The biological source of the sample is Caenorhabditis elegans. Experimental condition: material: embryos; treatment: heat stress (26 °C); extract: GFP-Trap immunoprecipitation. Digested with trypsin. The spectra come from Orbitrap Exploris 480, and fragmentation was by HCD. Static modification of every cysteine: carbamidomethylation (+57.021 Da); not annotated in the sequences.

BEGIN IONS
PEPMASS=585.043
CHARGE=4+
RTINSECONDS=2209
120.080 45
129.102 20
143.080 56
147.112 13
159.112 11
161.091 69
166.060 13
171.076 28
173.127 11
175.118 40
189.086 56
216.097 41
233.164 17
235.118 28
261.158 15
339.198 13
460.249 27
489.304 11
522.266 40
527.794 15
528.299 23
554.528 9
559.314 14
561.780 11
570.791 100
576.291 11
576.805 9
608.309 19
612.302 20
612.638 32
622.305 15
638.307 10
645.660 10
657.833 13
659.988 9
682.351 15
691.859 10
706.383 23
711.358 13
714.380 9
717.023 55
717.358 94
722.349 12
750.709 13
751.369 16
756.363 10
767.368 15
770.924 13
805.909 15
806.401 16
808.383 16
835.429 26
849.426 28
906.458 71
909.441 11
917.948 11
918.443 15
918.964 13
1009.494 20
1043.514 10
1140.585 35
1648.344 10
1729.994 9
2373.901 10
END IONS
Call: STSQVHSVELEPHAEFVGIDR
Match confidence: near certain
Modifications: none
Chemical formula: C101H157N29O35
Monoisotopic mass: 2336.1397 Da
Cleavages seen: 15 of 20
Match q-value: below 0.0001
Neutral mass: 2336.143 Da
Peak identities: 570.79: y(10)++, 717.36: y(19)+++ M+1, 906.46: y(8), 161.09: a(2), 189.09: b(2), 717.02: y(19)+++, 120.08: immonium F, 216.10: int(SQ), 175.12: y(1), 522.27: y(9)++, 1140.59: y(10), 612.64: y(16)+++ M+1, 849.43: y(15)++, 235.12: int(PH), 171.08: b(2)-H2O, 460.25: y(4), 835.43: y(7), 706.38: y(6), 612.30: y(16)+++, 808.38: b(8)-H2O, 918.44: y(16)++ M+1, 805.91: y(14)++, 559.31: y(5), 750.71: y(20)+++, 917.95: y(16)++, 561.78: y(10)-H2O++, 909.44: y(16)-NH3++, 1043.51: y(9), 756.36: y(13)++, 691.86: y(12)++